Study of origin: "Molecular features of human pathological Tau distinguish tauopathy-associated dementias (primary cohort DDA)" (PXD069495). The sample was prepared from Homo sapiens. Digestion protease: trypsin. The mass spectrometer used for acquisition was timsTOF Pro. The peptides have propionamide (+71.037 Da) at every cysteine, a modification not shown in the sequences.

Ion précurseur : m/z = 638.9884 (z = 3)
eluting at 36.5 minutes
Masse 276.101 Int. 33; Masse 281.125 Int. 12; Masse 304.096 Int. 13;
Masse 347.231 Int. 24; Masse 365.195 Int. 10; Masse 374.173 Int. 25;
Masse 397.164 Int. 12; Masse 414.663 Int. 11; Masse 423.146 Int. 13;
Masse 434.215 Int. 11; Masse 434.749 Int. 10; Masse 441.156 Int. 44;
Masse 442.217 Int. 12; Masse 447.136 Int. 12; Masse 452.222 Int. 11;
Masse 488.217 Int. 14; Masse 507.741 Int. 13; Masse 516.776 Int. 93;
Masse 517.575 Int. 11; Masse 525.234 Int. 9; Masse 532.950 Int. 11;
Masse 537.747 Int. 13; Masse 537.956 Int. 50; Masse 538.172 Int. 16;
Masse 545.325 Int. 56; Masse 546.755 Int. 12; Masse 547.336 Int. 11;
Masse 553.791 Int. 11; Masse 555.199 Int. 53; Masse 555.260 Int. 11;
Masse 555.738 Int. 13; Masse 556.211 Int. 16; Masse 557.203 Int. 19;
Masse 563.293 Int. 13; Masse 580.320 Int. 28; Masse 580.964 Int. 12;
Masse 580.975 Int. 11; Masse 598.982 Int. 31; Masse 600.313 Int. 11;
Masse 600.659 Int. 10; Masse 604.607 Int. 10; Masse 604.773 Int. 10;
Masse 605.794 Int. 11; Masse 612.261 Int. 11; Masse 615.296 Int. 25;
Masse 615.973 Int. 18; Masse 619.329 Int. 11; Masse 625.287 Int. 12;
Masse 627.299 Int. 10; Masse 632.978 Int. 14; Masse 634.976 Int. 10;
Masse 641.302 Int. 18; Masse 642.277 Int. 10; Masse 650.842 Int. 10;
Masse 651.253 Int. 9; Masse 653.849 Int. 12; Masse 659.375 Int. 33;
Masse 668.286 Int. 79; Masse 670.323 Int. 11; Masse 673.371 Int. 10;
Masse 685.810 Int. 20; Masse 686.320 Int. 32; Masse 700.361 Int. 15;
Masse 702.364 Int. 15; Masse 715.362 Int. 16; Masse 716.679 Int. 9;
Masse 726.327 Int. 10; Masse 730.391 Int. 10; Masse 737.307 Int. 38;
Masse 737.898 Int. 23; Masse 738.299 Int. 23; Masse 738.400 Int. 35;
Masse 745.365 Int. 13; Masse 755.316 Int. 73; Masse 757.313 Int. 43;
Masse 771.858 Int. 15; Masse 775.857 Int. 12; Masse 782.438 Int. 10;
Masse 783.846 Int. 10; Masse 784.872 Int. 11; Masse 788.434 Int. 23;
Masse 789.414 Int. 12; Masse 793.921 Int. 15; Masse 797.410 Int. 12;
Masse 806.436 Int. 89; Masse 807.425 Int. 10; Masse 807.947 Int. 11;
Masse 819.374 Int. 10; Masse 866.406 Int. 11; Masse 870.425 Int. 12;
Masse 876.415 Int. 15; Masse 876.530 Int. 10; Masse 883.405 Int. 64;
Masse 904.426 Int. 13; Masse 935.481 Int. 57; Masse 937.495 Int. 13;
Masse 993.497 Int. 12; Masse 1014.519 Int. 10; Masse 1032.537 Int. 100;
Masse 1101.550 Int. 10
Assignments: y3 at 347.23 | y5 at 545.33 | y6 at 659.38 | y7 at 806.44 | y8 at 935.48 | y9 at 1032.54 | y9++ at 516.78 | y13++ at 737.90 | y14+++ at 537.96 | b2 at 304.10 | b3 at 441.16 | b4 at 555.20 | b5 at 668.29 | b6 at 755.32 | b7 at 883.41 | b9++ at 555.26 | b11++ at 685.81 | b13++ at 784.87 | y7-H2O at 788.43 | y7-NH3 at 789.41 | y9-H2O at 1014.52 | y14-H2O++ at 797.41 | b3-H2O at 423.15 | b4-NH3 at 538.17 | b5-NH3 at 651.25 | b6-H2O at 737.31 | b6-NH3 at 738.30 | b13-H2O++ at 775.86 | b14-H2O++ at 819.37 | b15-NH3++ at 876.42 | a2 at 276.10 | prec-H2O+++ at 632.98 | internal-HNL at 365.20 | internal-PEF at 374.17 | internal-HNLS at 452.22 | internal-PEFN at 488.22 | internal-PEFNPT at 686.32 | y13++ 13C at 738.40
Suggested sequence: CEHNLSKPEFNPTSIK
Confidence in the match: high
Modified residues: only the fixed ones
Elemental formula: C83H131N23O27S
Error: +6.7 ppm
Share of listed intensity explained: 61%
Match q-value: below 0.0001
Protein match: Dynactin subunit 4 (DCTN4, Q9UJW0)
Organism: Homo sapiens